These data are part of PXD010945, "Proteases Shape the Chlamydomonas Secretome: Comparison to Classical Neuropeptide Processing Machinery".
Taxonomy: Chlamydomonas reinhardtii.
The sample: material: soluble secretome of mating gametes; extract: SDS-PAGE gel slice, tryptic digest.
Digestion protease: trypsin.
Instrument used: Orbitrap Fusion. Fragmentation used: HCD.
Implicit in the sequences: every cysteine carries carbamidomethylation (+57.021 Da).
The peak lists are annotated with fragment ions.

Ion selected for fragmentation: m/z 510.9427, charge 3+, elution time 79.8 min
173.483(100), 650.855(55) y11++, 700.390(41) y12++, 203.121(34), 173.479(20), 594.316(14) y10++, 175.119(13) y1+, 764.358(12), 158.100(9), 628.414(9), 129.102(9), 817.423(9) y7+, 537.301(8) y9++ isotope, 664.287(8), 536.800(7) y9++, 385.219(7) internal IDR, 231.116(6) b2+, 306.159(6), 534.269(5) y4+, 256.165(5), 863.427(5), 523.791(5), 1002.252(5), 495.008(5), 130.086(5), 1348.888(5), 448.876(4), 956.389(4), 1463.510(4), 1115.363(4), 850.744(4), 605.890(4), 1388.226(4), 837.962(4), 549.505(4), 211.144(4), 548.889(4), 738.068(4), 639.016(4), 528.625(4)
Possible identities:
* MVIDRVPSVEMVR 99%
Mods: none
Molecular formula: C65H115N19O19S2
Monoisotopic mass: 1529.8058 Da
Precursor error: +0.3 ppm
Protein: Glutamate-1-semialdehyde 2,1-aminomutase, chloroplastic (GSA, Q39566)
Species: Chlamydomonas reinhardtii